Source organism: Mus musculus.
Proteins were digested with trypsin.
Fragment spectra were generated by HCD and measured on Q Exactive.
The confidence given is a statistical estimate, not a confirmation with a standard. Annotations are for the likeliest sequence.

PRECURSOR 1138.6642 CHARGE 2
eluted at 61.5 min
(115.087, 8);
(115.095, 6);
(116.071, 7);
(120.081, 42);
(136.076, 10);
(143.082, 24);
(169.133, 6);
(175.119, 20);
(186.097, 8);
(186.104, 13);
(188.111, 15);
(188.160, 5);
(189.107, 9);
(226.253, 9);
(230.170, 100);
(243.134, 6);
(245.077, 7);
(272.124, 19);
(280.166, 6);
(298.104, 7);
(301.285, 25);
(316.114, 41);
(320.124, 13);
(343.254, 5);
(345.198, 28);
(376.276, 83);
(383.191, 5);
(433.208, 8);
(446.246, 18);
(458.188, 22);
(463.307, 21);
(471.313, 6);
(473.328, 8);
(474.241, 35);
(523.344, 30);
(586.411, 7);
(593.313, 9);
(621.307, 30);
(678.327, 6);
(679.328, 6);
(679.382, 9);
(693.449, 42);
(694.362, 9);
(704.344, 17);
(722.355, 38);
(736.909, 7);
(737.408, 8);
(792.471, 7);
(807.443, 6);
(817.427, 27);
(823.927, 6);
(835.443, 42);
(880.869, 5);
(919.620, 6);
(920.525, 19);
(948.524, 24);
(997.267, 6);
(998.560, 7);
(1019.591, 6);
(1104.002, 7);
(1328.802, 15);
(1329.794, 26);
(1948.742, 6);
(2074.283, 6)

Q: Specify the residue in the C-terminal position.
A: That is lysine (K).

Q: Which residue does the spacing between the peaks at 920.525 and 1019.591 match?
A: The gap is 99.066, which matches valine (V), residue mass 99.068.

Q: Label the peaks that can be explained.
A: 120.081 -> imm. F; 230.170 -> intact tag; 345.198 -> b1+; 376.276 -> y1+; 446.246 -> a2+; 463.307 -> y2+; 474.241 -> b2+; 593.313 -> a3+; 621.307 -> b3+; 679.382 -> y4+; 694.362 -> a4+; 704.344 -> b4-H2O+; 722.355 -> b4+; 792.471 -> y5+; 807.443 -> a5+; 817.427 -> b5-H2O+; 835.443 -> b5+; 920.525 -> y7+; 948.524 -> b6+; 1019.591 -> y8+; 1328.802 -> y11+

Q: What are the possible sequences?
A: (+229.16)-DEFTIIPVLVGALSESK(+229.16), 99%

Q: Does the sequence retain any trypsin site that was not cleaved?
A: No site was missed.

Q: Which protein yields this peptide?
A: Protein MEMO1 (Memo1, Q91VH6), residues 149 to 165.

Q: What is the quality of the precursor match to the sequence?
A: A theoretical m/z of 1138.6613 puts the error at +2.5 ppm.

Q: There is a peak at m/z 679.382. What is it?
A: Peak m/z 679.382 -> y4+: the last 4 residues (SESK), charge 1+.